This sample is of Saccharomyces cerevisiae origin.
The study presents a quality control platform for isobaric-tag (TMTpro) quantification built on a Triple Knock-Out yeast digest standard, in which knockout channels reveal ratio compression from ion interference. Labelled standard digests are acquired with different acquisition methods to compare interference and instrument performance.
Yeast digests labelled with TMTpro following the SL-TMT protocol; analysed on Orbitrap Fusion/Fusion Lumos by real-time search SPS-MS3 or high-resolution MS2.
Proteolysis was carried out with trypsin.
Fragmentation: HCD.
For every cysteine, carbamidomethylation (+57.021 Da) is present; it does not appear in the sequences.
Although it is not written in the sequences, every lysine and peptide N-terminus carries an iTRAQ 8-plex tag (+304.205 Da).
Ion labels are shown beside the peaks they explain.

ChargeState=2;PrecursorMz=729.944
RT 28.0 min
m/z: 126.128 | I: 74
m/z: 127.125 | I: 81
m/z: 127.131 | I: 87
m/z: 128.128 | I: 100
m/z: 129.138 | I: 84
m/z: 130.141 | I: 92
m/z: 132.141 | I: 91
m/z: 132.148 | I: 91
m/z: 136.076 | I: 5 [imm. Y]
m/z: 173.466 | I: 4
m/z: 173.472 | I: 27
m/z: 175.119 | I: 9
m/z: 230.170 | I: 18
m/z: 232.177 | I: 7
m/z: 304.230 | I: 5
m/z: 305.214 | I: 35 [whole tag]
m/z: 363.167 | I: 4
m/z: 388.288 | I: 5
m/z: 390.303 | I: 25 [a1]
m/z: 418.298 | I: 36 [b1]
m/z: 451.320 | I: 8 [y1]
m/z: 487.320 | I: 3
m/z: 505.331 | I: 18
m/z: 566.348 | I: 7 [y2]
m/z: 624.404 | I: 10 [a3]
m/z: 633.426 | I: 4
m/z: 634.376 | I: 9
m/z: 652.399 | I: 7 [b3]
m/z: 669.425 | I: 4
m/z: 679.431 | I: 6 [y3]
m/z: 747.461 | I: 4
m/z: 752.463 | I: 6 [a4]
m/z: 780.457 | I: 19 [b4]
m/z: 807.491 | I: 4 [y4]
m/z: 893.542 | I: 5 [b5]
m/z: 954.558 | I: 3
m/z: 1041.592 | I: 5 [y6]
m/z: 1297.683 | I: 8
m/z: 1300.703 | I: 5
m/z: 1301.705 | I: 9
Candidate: LAYQLDK
Confidence: strong
Other candidates: none
Molecular formula: C53[13C]14H111N15[15N]2O18 | Monoisotopic mass: 1457.8703 Da | Intensity explained: 17% | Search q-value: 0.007